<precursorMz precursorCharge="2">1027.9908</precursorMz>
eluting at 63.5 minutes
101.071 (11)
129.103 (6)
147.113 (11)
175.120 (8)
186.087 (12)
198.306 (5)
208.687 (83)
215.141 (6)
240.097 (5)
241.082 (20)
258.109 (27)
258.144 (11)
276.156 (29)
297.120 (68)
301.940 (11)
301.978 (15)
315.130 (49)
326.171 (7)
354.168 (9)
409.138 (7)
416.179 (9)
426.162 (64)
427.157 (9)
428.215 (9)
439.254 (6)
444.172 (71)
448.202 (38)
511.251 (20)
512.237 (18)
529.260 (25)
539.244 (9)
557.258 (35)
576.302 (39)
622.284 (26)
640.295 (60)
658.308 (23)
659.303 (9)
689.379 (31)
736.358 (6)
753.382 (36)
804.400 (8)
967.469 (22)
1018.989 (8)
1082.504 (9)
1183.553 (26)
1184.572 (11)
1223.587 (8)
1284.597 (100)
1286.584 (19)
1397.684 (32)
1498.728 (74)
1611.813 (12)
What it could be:
  EGQEITITTDYDIKGDEK	98%
Modified residues: none
Calculated mass: 2053.9692 Da
Mass error: -1.0 ppm
Explained intensity: 77%
Cleavages seen: 14 of 17
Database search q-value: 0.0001
Observed mass: 2053.967 Da
Identified fragments:
101.071 → imm(Q)
129.103 → y1-H2O
147.113 → y1
186.087 → internal GQ
215.141 → internal IT
240.097 → internal QE-H2O
258.109 → internal QE
258.144 → y2-H2O
276.156 → y2
297.120 → b3-H2O
315.130 → b3
416.179 → a4
426.162 → b4-H2O
428.215 → internal GQEI
444.172 → b4
448.202 → y4
529.260 → a5
539.244 → b5-H2O
557.258 → b5
576.302 → y5
640.295 → b6-H2O
658.308 → b6
689.379 → y6
753.382 → b7-H2O
804.400 → y7
967.469 → y8
1018.989 → prec-H2O(2+)
1082.504 → y9
1183.553 → y10
1284.597 → y11
1397.684 → y12
1498.728 → y13
1611.813 → y14

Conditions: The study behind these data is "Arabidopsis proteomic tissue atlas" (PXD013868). The sample was sourced from Arabidopsis thaliana. Sample conditions: strain: Columbia-0; genotype: wild type. Digested with trypsin. These are HCD spectra acquired on Q Exactive HF.